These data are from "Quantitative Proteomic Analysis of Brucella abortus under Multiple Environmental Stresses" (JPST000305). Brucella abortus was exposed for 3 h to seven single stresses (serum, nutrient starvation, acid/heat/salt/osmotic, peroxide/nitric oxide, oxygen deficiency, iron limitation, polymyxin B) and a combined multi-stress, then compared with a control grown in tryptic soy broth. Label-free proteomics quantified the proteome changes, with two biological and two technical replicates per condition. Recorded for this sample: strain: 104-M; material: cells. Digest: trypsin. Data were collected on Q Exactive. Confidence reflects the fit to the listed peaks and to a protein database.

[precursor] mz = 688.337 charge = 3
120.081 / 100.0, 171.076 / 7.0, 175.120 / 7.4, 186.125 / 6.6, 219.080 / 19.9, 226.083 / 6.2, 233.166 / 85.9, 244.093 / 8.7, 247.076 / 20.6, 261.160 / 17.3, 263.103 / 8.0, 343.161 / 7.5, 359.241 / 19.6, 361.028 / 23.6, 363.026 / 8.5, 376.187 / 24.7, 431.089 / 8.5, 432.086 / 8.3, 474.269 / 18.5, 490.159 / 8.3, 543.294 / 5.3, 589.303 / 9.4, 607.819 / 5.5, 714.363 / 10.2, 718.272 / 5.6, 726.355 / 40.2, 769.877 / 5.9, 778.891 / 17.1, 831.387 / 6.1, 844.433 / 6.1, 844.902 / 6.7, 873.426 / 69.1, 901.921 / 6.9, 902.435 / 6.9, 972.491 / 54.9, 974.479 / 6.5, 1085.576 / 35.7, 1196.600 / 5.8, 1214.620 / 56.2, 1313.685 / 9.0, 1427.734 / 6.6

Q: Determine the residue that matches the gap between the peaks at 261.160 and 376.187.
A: Between the peaks lies a gap of 115.027, matching aspartate (D), for which the residue mass is 115.027.

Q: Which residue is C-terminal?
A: The residue is arginine (R).

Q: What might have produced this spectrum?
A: LFDMENVELVFHDDALR (very high)

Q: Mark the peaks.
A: 175.12: y1, 359.24: y3, 474.27: y4, 589.30: y5, 726.36: y6, 873.43: y7, 972.49: y8, 1085.58: y9, 543.29: y9(2+), 1214.62: y10, 607.82: y10(2+), 1313.69: y11, 1427.73: y12, 714.36: y12(2+), 778.89: y13(2+), 901.92: y15(2+), 261.16: b2, 376.19: b3, 1196.60: y10-18, 769.88: y13-18(2+), 233.17: a2, 219.08: DM-28 internal, 226.08: EN-18 internal, 244.09: EN internal, 247.08: DM internal, 263.10: FD internal, 343.16: ENV internal, 490.16: DMEN internal, 120.08: imm F

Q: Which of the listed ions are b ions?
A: b2 and b3.

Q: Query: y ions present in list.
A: y1, y3, y4, y5, y6, y7, y8, y9, y10, y11, y12, y13 and y15.

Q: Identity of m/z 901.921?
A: Identity of m/z 901.921: y15(2+) - the last 15 residues (DMENVELVFHDDALR), charge 2+.

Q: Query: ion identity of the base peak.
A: m/z 120.081 = imm F; the immonium ion of phenylalanine.